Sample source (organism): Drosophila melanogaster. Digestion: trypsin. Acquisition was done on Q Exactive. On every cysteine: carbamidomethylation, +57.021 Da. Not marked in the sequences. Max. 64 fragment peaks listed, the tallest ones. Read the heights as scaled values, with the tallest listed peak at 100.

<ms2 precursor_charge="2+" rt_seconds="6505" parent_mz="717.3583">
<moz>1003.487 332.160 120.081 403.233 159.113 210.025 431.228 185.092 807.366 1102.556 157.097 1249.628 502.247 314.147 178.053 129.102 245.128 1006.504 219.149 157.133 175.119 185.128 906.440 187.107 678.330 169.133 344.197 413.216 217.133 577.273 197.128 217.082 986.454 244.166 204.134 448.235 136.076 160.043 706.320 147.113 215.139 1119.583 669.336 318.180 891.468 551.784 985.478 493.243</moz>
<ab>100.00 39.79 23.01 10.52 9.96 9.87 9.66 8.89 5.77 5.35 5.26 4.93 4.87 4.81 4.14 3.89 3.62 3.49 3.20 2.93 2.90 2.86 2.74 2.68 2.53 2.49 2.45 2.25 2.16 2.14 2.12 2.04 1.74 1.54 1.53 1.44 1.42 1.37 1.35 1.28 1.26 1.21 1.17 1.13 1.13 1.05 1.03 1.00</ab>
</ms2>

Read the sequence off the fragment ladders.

Precursor record: m/z 717.3583 | charge 2+ | neutral mass 1432.702 Da.

Beginning at water plus a proton (19.018), read the y ions from the C-terminus:
y1 175.119: +156.101 = R
y3 448.235: +273.116 = possibly C(+57.02) + L/I, or S + W
y4 577.273: +129.038 = E
y5 706.320: +129.047 = E
y6 807.366: +101.046 = T
y7 906.440: +99.074 = V
y8 1003.487: +97.047 = P
y9 1102.556: +99.069 = V
y10 1249.628: +147.072 = F
From the last y ion to the intact peptide (MH+): 184.08 = possibly P + S

b series read N-terminus first; origin at a proton (1.007):
b2 185.092: +184.085 = possibly P + S
b3 332.160: +147.068 = F
b4 431.228: +99.068 = V

From these steps alone: (184.085 Da)FVPVTEE(273.116 Da)R.

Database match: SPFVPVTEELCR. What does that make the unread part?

Gap 184.085 -> SP (184.085)
Gap 273.116 -> LC[Carbamidomethyl] (273.115)
The whole peptide comes to 1432.702 Da, against 1432.702 measured.

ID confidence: almost certain, 99%
Peak assignments: 120.081 imm F | 157.097 a2 | 169.133 int(VP-CO) | 175.119 y1 | 185.092 b2 | 197.128 int(VP) | 217.133 int(PF-CO) | 245.128 int(PF) | 314.147 b3-H2O | 332.160 b3 | 344.197 int(PFV) | 403.233 a4 | 413.216 b4-H2O | 431.228 b4 | 448.235 y3 | 493.243 y8-H2O 2+ | 502.247 y8 2+ | 551.784 y9 2+ | 577.273 y4 | 706.320 y5 | 807.366 y6 | 906.440 y7 | 985.478 y8-H2O | 986.454 y8-NH3 | 1003.487 y8 | 1102.556 y9 | 1249.628 y10